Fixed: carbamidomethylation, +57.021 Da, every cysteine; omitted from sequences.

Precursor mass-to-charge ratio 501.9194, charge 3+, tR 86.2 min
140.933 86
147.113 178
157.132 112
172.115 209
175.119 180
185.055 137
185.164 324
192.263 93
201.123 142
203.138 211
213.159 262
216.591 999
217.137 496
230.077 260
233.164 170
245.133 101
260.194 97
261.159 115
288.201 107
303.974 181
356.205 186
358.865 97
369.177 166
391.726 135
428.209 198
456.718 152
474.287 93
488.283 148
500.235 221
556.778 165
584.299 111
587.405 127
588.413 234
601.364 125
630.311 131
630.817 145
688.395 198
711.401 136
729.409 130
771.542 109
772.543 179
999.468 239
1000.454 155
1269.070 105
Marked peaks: 175.119 = y1, 288.201 = y2, 474.287 = y3, 428.209 = y6++, 456.718 = y7++, 999.468 = y8, 500.235 = y8++, 556.778 = y9++, 630.311 = y10++, 245.133 = b2, 217.137 = a2, 630.817 = y10++ 13C
Candidates:
1. MLFLSGHEDWIR 99%
Formula: C69H102N18O18S | Share of listed intensity explained: 27% | Cleavages seen: 8 of 11 | From protein: Elongator complex protein 2 (ELP2, E1BEP7) | Species: Bos taurus | Observed mass: 1502.736 Da | Stretches of unproven order: M1-L2, H7-D9

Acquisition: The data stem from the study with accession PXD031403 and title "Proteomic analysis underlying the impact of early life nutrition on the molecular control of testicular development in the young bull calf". Material from Bos taurus was analysed. Sample details: material: testes parenchyma. Protease used: trypsin. Acquisition details: instrument Q Exactive, fragmentation HCD.